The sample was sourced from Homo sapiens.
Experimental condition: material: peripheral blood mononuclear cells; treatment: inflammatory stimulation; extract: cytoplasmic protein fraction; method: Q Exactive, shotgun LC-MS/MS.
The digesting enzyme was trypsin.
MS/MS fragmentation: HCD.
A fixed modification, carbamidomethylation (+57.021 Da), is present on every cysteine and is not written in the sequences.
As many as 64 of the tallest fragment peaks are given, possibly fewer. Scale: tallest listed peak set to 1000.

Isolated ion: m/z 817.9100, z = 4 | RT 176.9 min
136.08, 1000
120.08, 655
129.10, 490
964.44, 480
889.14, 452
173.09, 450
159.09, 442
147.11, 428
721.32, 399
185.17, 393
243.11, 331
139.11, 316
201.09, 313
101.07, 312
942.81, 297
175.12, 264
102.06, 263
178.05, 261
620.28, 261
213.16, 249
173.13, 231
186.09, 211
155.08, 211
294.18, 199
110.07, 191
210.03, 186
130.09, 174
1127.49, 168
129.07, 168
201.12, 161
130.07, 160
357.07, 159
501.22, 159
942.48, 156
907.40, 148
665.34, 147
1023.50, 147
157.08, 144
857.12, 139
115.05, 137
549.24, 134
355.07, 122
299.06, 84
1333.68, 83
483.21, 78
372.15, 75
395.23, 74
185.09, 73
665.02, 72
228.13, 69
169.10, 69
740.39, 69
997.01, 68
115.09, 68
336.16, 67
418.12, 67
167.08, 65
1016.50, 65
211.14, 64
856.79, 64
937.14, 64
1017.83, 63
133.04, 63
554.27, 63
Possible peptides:
  AEGGQCPSLLFDLRDETRNVGSQTLQTFK as its M+1 isotope: high, 90%
Theoretical neutral mass: 3266.5990 Da
Backbone bonds with an ion: 10 of 28
Source protein: Integrin alpha-IIb (ITGA2B, P08514)
Organism: Homo sapiens
Residues the ladder does not order: A1-E2, G3-Q5, S8-D12, L13-E16, T17-R18, N19-Q26
Marked peaks:
136.08, 1000 [?]
120.08, 655 [imm(F)]
129.10, 490 [y1-H2O]
964.44, 480 [?]
889.14, 452 [y23+++]
173.09, 450 [a2]
159.09, 442 [?]
147.11, 428 [y1]
721.32, 399 [?]
185.17, 393 [?]
243.11, 331 [internal GGQ]
139.11, 316 [?]
201.09, 313 [b2]
101.07, 312 [imm(Q)]
942.81, 297 [y24+++ M+1]
175.12, 264 [?]
102.06, 263 [imm(E)]
178.05, 261 [?]
620.28, 261 [?]
213.16, 249 [?]
173.13, 231 [?]
186.09, 211 [?]
155.08, 211 [?]
294.18, 199 [y2]
110.07, 191 [?]
210.03, 186 [?]
130.09, 174 [y1-NH3]
1127.49, 168 [?]
129.07, 168 [?]
201.12, 161 [?]
130.07, 160 [?]
357.07, 159 [?]
501.22, 159 [?]
942.48, 156 [y24+++]
907.40, 148 [?]
665.34, 147 [?]
1023.50, 147 [b18++]
157.08, 144 [?]
857.12, 139 [y22+++ M+1]
115.05, 137 [?]
549.24, 134 [?]
355.07, 122 [?]
299.06, 84 [?]
1333.68, 83 [?]
483.21, 78 [?]
372.15, 75 [?]
395.23, 74 [y3]
185.09, 73 [?]
665.02, 72 [y17+++]
228.13, 69 [?]
169.10, 69 [?]
740.39, 69 [y13++]
997.01, 68 [y17++]
115.09, 68 [?]
336.16, 67 [?]
418.12, 67 [?]
167.08, 65 [?]
1016.50, 65 [?]
211.14, 64 [?]
856.79, 64 [y22+++]
937.14, 64 [?]
1017.83, 63 [?]
133.04, 63 [imm(C(cam))]
554.27, 63 [?]